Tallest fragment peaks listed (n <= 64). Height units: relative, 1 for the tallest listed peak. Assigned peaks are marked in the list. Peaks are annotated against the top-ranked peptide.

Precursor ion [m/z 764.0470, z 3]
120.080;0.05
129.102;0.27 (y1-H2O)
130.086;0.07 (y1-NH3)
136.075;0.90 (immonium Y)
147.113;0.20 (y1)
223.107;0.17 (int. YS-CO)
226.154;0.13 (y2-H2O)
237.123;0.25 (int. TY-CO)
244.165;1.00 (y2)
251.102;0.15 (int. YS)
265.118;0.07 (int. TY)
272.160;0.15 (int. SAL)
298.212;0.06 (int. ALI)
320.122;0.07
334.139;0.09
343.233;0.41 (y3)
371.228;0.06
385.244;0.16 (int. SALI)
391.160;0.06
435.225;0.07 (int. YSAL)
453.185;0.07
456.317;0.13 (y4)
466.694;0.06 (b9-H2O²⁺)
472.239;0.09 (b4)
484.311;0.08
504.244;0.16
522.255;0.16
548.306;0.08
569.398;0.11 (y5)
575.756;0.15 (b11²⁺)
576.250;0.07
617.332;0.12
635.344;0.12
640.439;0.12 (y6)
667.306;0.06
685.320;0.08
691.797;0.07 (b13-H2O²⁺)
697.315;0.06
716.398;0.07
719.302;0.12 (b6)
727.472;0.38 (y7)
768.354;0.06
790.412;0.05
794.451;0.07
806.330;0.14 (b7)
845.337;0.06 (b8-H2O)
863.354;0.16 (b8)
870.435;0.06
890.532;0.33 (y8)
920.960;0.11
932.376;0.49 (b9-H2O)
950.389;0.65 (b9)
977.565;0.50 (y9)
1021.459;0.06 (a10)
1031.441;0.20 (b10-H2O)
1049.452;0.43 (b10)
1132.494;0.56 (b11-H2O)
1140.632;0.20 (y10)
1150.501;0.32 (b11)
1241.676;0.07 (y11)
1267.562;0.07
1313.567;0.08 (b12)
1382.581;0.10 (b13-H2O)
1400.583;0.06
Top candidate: KLDDSC[+57.0215]SGSVTYSYSALIVPK (prob. 99%)
Chemical formula: C100H160N24O35S
Calculated mass: 2289.1199 Da
Share of listed intensity explained: 83%
Bonds covered: 16 of 20
Observed mass: 2289.119 Da
Residues the ladder does not order: K1-D4, S5-C6

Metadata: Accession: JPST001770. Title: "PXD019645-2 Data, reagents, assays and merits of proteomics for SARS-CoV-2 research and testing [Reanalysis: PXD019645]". Protease: trypsin. The instrument in this experiment was Orbitrap Fusion Lumos.